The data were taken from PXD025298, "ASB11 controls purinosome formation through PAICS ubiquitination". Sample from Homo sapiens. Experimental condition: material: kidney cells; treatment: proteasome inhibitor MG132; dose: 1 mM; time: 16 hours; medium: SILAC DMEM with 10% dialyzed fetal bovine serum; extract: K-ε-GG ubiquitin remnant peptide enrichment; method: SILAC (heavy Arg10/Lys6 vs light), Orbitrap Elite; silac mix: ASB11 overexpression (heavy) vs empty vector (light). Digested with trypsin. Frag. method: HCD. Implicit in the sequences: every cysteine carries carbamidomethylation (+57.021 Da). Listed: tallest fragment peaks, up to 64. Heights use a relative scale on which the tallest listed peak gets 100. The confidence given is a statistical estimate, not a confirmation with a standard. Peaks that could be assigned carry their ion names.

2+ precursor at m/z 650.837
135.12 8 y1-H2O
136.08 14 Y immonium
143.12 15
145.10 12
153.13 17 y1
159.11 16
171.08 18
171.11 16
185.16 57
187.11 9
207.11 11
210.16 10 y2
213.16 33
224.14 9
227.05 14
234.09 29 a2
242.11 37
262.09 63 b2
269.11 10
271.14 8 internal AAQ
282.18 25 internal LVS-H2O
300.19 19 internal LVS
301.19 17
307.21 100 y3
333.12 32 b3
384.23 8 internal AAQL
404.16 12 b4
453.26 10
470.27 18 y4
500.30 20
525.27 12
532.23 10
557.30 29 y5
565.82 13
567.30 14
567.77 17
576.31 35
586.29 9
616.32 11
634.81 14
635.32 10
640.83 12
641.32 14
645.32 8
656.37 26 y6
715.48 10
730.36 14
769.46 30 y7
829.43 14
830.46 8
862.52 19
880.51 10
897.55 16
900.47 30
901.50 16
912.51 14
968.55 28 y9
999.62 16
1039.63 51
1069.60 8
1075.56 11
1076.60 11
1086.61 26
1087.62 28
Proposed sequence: TCAAQLVSYPGK(+6)
Assignment confidence: 99%
Could also be: n/a
Chemical formula: C50[13C]6H91N15O18S; Theoretical neutral mass: 1299.6589 Da; From protein: Nuclear cap-binding protein subunit 1 (NCBP1, Q09161); Protein positions: 331-342; Residues whose order the peaks leave open: T1-C2